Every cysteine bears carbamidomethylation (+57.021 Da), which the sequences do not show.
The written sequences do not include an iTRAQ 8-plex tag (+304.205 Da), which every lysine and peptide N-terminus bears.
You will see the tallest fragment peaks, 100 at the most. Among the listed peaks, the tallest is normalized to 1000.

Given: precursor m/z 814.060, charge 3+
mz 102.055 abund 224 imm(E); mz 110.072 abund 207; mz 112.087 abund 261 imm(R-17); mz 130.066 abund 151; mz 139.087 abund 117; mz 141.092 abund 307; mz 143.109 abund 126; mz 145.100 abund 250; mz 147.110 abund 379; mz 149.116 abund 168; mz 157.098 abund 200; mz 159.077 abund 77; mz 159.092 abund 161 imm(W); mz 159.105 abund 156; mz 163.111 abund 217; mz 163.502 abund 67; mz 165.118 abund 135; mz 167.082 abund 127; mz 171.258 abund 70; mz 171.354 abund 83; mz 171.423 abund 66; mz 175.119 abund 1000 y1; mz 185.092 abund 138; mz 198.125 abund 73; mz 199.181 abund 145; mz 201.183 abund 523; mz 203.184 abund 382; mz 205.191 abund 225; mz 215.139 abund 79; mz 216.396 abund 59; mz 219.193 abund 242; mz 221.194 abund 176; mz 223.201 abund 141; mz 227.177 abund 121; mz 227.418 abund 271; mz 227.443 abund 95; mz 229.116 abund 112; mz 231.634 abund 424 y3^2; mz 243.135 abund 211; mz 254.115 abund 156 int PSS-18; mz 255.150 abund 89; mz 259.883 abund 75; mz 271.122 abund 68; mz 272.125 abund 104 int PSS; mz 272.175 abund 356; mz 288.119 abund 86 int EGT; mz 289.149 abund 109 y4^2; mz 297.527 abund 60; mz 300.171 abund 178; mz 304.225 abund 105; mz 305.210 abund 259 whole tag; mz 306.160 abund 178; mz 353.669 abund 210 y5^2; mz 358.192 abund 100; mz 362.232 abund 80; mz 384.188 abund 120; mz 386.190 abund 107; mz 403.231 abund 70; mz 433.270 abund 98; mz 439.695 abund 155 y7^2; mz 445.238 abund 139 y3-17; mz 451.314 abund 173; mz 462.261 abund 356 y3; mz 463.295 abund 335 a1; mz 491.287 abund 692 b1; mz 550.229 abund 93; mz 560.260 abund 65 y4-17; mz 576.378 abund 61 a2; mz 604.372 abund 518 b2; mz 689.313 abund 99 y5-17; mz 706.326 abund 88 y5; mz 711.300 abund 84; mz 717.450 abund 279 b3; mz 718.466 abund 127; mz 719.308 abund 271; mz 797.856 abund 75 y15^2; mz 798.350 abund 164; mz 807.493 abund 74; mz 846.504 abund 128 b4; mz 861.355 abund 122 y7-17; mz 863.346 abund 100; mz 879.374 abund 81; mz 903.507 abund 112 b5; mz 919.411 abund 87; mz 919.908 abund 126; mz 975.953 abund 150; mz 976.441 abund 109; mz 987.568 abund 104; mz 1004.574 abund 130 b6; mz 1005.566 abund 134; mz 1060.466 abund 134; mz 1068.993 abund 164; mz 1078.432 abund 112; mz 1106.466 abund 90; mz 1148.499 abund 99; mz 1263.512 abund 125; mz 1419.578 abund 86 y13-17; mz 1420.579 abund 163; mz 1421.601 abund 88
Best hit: WLLEGTPSSASEGDEDMRR
Certainty: 99%
PTMs: only the fixed ones; Elemental formula: C95[13C]7H162N29[15N]O37S; Matched intensity: 38%; Bonds covered: 11 of 18; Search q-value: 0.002; Protein: Paralemmin-1 (PALM, A0A8C2S6K1); Position in protein: 174-192; Neutral mass: 2439.158 Da; Order not shown by the fragments: P7-E12, G13-D14, M17-R18

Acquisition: Sampled organism(s): Capra hircus. Sample details: strain: Anhui white goat; material: ovary; itraq mix: prepubertal and pubertal ovaries. Protease: trypsin. Mass spectrometer: Q Exactive HF.